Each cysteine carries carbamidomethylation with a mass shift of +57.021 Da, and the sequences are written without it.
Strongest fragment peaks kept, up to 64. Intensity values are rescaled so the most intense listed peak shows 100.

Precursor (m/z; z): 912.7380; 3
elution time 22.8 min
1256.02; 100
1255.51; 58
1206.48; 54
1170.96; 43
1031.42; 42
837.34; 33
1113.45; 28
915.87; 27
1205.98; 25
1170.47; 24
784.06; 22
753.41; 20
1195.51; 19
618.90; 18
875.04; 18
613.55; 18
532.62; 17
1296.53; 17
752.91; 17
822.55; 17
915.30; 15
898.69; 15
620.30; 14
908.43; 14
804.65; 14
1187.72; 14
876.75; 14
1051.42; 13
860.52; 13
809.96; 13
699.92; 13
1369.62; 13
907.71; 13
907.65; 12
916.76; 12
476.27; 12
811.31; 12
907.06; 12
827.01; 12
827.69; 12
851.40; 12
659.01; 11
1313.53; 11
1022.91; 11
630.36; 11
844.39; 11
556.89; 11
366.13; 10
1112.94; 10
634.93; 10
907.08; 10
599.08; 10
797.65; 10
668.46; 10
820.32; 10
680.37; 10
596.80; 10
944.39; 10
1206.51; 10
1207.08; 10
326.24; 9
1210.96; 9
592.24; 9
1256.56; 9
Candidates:
- LIVADYSSGSSYVYGDNSGTWESIK with a calcium ion in place of two protons (+37.947 Da) (unlocalised), 40%
Measured neutral mass: 2735.192 Da
Labelled peaks: 326.24: b3, 366.13: internal DYS, 476.27: y4, 820.32: y14-NH3(2+), 837.34: y23(3+), 875.04: y24(3+), 907.06: prec-NH3(3+), 915.87: y16(2+), 944.39: y17(2+), 1022.91: y19-NH3(2+), 1031.42: y19(2+), 1112.94: y20(2+), 1170.47: y21(2+), 1205.98: y22(2+), 1206.48: y22(2+)+i, 1255.51: y23(2+), 1256.02: y23(2+)+i

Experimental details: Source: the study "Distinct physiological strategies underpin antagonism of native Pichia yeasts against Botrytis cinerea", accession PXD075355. Species listed for the study: Pichia kudriavzevii and Pichia kluyveri. Tryptic peptides (200 ng) separated on nanoElute C18 column with 20-min gradient; timsTOF Pro 2, DDA-PASEF, m/z 100–1700, label-free; identification with PEAKS. Conditions of this sample: material: cells from culture; treatment: mono-culture. Proteins were digested with trypsin. Instrument of acquisition: timsTOF Pro.